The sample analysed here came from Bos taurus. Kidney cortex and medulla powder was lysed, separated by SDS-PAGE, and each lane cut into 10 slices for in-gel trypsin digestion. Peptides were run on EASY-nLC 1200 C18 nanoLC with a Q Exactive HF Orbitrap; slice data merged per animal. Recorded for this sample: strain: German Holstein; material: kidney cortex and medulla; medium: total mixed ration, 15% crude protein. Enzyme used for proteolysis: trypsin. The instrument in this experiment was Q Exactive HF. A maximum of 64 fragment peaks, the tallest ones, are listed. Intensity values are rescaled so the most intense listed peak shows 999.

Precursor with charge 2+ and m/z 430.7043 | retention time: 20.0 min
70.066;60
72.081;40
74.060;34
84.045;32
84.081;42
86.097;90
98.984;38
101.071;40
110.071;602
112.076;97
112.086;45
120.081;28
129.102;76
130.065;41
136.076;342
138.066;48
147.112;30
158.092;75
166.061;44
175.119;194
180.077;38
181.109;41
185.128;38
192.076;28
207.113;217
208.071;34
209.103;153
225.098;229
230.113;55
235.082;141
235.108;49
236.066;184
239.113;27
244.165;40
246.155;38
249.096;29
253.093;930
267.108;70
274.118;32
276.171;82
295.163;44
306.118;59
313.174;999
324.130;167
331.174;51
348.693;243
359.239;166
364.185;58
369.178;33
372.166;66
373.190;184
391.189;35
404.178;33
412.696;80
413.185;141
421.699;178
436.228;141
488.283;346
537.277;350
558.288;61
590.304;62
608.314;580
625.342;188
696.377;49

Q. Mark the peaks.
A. 74.06 (imm. T) | 110.07 (imm. H) | 112.09 (imm. R-NH3) | 120.08 (imm. F) | 158.09 (y1-NH3) | 175.12 (y1) | 181.11 (internal HA-CO) | 209.10 (internal HA) | 225.10 (a2) | 230.11 (internal ATG) | 235.08 (b2-H2O) | 253.09 (b2) | 306.12 (b3-H2O) | 324.13 (b3) | 364.19 (y7-H2O^2+) | 373.19 (y7^2+) | 421.70 (precursor-H2O^2+) | 436.23 (y4) | 537.28 (y5) | 590.30 (y6-H2O) | 608.31 (y6)

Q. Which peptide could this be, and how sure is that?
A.
  DHATGFGR: 0.99

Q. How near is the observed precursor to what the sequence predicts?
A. Calculated m/z: 430.7041; error: +0.4 ppm.

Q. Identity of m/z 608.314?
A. The ion observed at m/z 608.314 is y6. It represents the last 6 residues (ATGFGR), charge 1+.